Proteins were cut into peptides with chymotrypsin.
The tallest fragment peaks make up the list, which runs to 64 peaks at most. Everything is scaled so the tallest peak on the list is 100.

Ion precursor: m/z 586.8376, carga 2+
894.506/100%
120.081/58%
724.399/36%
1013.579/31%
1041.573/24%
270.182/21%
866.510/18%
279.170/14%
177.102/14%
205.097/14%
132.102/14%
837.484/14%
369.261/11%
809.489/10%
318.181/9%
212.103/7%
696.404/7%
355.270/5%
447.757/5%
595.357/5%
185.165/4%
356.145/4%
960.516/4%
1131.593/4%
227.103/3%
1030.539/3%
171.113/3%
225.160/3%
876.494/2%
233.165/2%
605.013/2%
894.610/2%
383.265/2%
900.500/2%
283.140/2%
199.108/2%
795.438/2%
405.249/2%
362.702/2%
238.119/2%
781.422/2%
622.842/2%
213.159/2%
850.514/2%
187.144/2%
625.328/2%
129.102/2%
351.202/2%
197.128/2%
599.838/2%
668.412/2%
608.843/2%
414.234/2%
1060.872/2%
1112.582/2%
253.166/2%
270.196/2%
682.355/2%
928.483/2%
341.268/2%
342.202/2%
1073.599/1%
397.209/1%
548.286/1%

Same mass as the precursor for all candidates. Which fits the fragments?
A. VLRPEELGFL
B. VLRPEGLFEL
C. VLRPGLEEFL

A. In terms of matched b and y ions, the counts are 13 for A, 7 for B and 9 for C.

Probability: 99%
Peak assignments:
mz,ion
894.506,b8
120.081,imm F
724.399,b6
1013.579,a9
1041.573,b9
866.510,a8
279.170,y2
177.102,internal-GF-CO
205.097,internal-GF
132.102,y1
837.484,b7
369.261,b3
809.489,a7
318.181,y3-H2O
696.404,a6
447.757,b8++
595.357,b5
185.165,a2
356.145,internal-PEE
960.516,y8
227.103,internal-PE
171.113,internal-LG
876.494,b8-H2O
199.108,internal-PE-CO
362.702,b6++
213.159,b2
341.268,a3
1073.599,y9